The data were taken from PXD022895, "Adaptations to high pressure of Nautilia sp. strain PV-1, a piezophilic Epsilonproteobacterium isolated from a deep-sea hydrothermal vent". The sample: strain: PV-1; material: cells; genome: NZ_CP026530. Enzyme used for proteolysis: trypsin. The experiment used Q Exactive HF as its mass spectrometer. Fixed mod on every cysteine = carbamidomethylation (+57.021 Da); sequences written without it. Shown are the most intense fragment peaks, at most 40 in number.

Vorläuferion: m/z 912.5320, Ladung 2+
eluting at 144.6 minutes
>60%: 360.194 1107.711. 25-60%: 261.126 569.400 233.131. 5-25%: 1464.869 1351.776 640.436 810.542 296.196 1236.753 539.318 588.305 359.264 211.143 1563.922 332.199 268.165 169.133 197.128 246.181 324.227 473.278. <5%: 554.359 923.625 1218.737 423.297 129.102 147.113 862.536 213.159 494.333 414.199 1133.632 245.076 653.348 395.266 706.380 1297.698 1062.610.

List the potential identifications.
M(ox)LVLDEPSLGLAPIIVK [0.99]

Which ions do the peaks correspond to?
m/z 147.113: y1 +K
m/z 246.181: y2 +V
m/z 359.264: y3 +I
m/z 569.400: y5 +PI
m/z 640.436: y6 +A
m/z 810.542: y8 +GL
m/z 923.625: y9 +L
m/z 1107.711: y11 +PS
m/z 554.359: y11++
m/z 1236.753: y12 +E
m/z 1351.776: y13 +D
m/z 1464.869: y14 +L
m/z 1563.922: y15 +V
m/z 261.126: b2 +M(ox)L
m/z 360.194: b3 +V
m/z 473.278: b4 +L
m/z 588.305: b5 +D
m/z 129.102: y1-H2O
m/z 1218.737: y12-H2O
m/z 197.128: b2-CH4SO
m/z 296.196: b3-CH4SO
m/z 653.348: b6-CH4SO
m/z 233.131: a2
m/z 332.199: a3
m/z 211.143: int. PI
m/z 213.159: int. LV
m/z 245.076: int. DE
m/z 324.227: int. PII
m/z 395.266: int. LAPI
m/z 423.297: int. PIIV
m/z 539.318: int. PSLGLA

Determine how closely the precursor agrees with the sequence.
The mass error is +0.9 ppm, as the calculated m/z is 912.5312.

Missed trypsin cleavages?
None.

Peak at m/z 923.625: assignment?
m/z 923.625 is y9: the last 9 residues (LGLAPIIVK), charge 1+.